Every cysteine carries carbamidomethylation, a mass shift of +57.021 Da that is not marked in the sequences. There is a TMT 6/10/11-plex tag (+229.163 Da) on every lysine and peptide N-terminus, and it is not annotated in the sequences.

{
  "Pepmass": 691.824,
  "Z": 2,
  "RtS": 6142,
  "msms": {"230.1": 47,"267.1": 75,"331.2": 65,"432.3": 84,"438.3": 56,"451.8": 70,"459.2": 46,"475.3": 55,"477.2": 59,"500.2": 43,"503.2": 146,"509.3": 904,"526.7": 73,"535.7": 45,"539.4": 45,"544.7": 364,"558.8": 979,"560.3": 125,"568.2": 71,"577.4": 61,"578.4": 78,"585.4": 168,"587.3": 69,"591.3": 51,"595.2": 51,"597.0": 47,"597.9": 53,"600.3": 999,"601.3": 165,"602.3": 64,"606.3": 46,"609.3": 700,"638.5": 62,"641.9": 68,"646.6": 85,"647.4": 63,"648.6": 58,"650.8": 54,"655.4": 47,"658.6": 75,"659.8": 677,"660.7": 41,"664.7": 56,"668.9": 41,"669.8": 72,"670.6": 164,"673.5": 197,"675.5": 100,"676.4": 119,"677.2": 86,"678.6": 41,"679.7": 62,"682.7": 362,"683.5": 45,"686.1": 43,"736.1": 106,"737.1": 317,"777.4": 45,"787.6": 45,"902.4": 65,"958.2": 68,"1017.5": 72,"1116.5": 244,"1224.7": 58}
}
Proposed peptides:
#1 AHTM[+15.9949]TDDVTF	high
Mods: oxidation on M4; Elemental formula: C56[13C]4H92N13[15N]O21S; Calculated monoisotopic mass: 1381.6387 Da; Matched intensity: 38%; Bond coverage: 6 of 9; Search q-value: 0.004; Protein's organism: Rattus norvegicus; Observed mass: 1381.633 Da
What each peak is: y2 (267.1), b2 (438.3), b7++ (509.3), b3 (539.4), b8++ (558.8), y5-H2O (578.4), b9++ (609.3), parent-H2O++ (682.7), b6 (902.4), b7 (1017.5), b8 (1116.5)

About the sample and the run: The material is from Rattus norvegicus. Digestion protease: trypsin. Instrument: Orbitrap Fusion Lumos, CID. Fragments were measured at unit resolution, so match them within 0.5 m/z.